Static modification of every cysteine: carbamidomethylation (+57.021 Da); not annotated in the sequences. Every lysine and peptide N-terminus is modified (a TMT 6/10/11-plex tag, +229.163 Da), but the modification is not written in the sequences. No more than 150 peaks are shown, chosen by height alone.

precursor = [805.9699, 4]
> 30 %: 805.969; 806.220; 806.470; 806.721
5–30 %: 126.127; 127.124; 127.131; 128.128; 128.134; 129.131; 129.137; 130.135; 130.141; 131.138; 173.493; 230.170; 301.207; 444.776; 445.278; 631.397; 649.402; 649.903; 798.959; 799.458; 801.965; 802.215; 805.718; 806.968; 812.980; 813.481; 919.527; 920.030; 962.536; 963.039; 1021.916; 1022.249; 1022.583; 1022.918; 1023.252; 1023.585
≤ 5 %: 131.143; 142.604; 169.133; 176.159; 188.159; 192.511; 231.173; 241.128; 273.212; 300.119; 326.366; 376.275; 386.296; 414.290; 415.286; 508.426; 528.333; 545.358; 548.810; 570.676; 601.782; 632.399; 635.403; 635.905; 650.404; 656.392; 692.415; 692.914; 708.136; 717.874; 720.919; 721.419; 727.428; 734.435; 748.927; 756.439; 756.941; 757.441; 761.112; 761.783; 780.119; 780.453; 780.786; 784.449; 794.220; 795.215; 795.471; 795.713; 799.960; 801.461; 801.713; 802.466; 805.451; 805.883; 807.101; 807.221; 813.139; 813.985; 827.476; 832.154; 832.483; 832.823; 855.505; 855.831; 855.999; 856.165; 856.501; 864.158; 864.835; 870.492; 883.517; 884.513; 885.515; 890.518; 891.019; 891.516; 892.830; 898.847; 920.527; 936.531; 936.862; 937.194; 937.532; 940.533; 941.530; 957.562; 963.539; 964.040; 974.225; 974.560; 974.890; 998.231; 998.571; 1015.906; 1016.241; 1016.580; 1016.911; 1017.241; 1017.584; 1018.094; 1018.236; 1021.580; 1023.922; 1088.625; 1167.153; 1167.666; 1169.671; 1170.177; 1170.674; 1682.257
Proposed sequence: AINQAGVGKPSDLAGPVVAETRPGTK (high)
Molecular formula: C133[13C]12H245N36[15N]3O42; Monoisotopic mass: 3219.8548 Da; Backbone bonds with an ion: 19 of 25; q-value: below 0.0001; Neutral mass: 3219.850 Da; Order not shown by the fragments: P10-S11, P16-V18, T21-R22, P23-T25
Peaks accounted for:
376.275 y1
631.397 y4
444.776 y6²⁺
1017.584 y7
1088.625 y8
692.415 y11²⁺
720.919 y12²⁺
756.439 y13²⁺
812.980 y14²⁺
870.492 y15²⁺
962.536 y17²⁺
761.112 y18³⁺
1169.671 y19²⁺
780.119 y19³⁺
813.139 y20³⁺
832.154 y21³⁺
936.531 y24³⁺
974.225 y25³⁺
301.207 b1
414.290 b2
528.333 b3
656.392 b4
727.428 b5
784.449 b6
883.517 b7
940.533 b8
649.402 b9²⁺
798.959 b12²⁺
855.505 b13²⁺
891.019 b14²⁺
919.527 b15²⁺
1167.153 b20²⁺
864.158 b22³⁺
273.212 a1
386.296 a2
801.461 precursor-H2O⁴⁺
801.713 precursor-NH3⁴⁺
805.969 precursor⁴⁺
300.119 int. PSD
415.286 int. GK
230.170 whole tag
126.127 reporter
127.124 reporter
127.131 reporter
128.128 reporter
128.134 reporter
129.131 reporter
129.137 reporter
130.135 reporter
130.141 reporter
131.138 reporter
131.143 reporter
231.173 whole tag iso1
445.278 y6²⁺ iso1
632.399 y4 iso1
649.903 b9²⁺ iso1
650.404 b9²⁺ iso2
692.914 y11²⁺ iso1
721.419 y12²⁺ iso1
756.941 y13²⁺ iso1
757.441 y13²⁺ iso2
780.453 y19³⁺ iso1
780.786 y19³⁺ iso2
799.458 b12²⁺ iso1
799.960 b12²⁺ iso2
801.965 precursor-NH3⁴⁺ iso1
802.215 precursor-NH3⁴⁺ iso2
802.466 precursor-NH3⁴⁺ iso3
806.220 precursor⁴⁺ iso1
806.470 precursor⁴⁺ iso2
806.721 precursor⁴⁺ iso3
813.481 y14²⁺ iso1
813.985 y14²⁺ iso2
832.483 y21³⁺ iso1
832.823 y21³⁺ iso2
855.999 b13²⁺ iso1
856.501 b13²⁺ iso2
884.513 b7 iso1
885.515 b7 iso2
891.516 b14²⁺ iso1
920.030 b15²⁺ iso1
920.527 b15²⁺ iso2
936.862 y24³⁺ iso1
937.194 y24³⁺ iso2
937.532 y24³⁺ iso3
941.530 b8 iso1
963.039 y17²⁺ iso1
963.539 y17²⁺ iso2
964.040 y17²⁺ iso3
974.560 y25³⁺ iso1
974.890 y25³⁺ iso2
1170.177 y19²⁺ iso1
1170.674 y19²⁺ iso2

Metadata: The sample analysed here came from Sus scrofa domesticus. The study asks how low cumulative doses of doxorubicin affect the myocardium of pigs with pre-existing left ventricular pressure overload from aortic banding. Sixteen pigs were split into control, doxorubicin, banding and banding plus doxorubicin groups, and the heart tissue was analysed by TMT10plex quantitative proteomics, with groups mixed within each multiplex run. Peptides were generated by digestion with trypsin. Spectra were recorded on Orbitrap Fusion using HCD fragmentation.